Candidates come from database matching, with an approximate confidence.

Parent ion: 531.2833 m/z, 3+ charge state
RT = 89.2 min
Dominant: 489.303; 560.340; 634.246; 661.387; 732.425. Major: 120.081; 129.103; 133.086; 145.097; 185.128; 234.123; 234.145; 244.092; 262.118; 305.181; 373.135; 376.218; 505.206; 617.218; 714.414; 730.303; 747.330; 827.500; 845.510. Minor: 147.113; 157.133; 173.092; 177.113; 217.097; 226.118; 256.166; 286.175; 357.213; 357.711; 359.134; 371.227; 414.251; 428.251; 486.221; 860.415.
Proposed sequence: NFNEEIIATALAASK, very high
Modified residues: none
Molecular formula: C70H114N18O24
Mass error: +1.7 ppm
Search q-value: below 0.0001
Protein match: TRAP dicarboxylate transporter-DctP subunit (Pden_0193, A1AYG5)
Protein's organism: Paracoccus denitrificans
Measured neutral mass: 1590.828 Da
Residues whose order the peaks leave open: N1-F2, N3-E4
Peak labels:
immonium F: 120.081
y1-H2O: 129.103
int AT-CO: 145.097
y1: 147.113
int IA-CO: 157.133
int AT: 173.092
int IA: 185.128
a2: 234.123
y2: 234.145
int NE: 244.092
int ALA: 256.166
b2: 262.118
int IAT: 286.175
y3: 305.181
int IATA: 357.213
y8-H2O^2: 357.711
b3-NH3: 359.134
int NEE: 373.135
y4: 376.218
y9-H2O^2: 414.251
int NEEI: 486.221
y5: 489.303
b4: 505.206
y6: 560.340
b5-NH3: 617.218
b5: 634.246
y7: 661.387
y8-H2O: 714.414
b6-NH3: 730.303
y8: 732.425
b6: 747.330
y9-H2O: 827.500
y9: 845.510
b7: 860.415

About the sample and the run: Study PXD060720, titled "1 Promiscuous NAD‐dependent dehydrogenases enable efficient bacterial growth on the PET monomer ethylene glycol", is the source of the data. This one is from Paracoccus denitrificans SD1. Conditions of this sample: material: cells. The peptides result from digestion with trypsin. Peptides were fragmented with HCD and the spectra were recorded on Orbitrap Exploris 480.